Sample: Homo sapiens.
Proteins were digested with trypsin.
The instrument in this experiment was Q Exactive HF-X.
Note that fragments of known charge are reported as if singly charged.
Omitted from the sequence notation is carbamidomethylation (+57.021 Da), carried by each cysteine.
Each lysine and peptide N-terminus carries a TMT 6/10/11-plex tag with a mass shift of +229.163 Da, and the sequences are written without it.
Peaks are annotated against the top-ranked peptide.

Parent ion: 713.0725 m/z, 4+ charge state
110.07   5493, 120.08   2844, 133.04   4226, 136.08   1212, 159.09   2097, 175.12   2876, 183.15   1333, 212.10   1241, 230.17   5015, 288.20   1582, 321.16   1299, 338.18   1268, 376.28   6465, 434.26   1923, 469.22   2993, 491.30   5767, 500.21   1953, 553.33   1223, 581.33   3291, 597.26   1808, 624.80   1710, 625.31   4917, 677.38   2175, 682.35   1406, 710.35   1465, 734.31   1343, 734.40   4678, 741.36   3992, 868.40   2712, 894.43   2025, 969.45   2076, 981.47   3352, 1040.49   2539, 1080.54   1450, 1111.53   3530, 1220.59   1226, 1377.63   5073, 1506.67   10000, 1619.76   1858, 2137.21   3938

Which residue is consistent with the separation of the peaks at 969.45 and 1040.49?
The gap amounts to 71.04; the matching residue is alanine (A) at residue mass 71.04.

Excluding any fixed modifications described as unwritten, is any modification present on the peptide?
No modifications to list.

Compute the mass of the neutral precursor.
2848.261 Da; that is (m/z − 1.00728) times 4.

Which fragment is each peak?
175.12  y1+
338.18  y2+
469.22  y3+
625.31  y5+
868.40  y7+
434.26  b2+
581.33  b3+
741.36  b4+
969.45  b6+
1040.49  b7+
1111.53  b8+
624.80  b9++
1377.63  b10+
1506.67  b11+
1619.76  b12+
321.16  y2-NH3+
553.33  a3+
110.07  immonium H
120.08  immonium F
133.04  immonium C(cam)
136.08  immonium Y
230.17  cleaved tag

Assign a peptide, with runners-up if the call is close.
FGFCPMAAHEEICTTNEGVMYR - confident